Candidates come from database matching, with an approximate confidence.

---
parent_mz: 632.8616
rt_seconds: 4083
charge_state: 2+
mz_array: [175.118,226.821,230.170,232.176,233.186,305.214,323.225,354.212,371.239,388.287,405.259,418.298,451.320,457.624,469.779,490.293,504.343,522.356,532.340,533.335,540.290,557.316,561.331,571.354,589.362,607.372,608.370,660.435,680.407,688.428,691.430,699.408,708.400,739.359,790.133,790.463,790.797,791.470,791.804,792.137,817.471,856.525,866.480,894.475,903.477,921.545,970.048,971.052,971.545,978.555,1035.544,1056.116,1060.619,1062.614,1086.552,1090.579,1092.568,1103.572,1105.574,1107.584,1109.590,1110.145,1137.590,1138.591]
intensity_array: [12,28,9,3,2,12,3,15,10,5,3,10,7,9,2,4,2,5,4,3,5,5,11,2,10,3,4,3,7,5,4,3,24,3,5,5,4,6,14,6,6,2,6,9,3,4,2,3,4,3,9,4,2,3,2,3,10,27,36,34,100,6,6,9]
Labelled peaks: y1 = 175.118 | y3 = 371.239 | y4 = 557.316 | y7 = 903.477 | b2 = 490.293 | b3 = 561.331 | b4 = 708.400 | b5 = 894.475 | y3-NH3 = 354.212 | y4-NH3 = 540.290 | a3 = 533.335 | a4 = 680.407 | a5 = 866.480 | cleaved tag = 305.214
Potential peptides:
1. (+304.21)-GQAFWPVR, confident, 99%
Mods: a TMTpro tag on the N-terminus
Calculated monoisotopic mass: 1263.7049 Da
Precursor error: +3.0 ppm
Explained intensity: 22%
Bonds covered: 6 of 7
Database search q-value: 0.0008
Neutral mass: 1263.709 Da
Order taken from the database: P6-V7

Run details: The digesting enzyme was trypsin. Spectrometer: Orbitrap Fusion Lumos.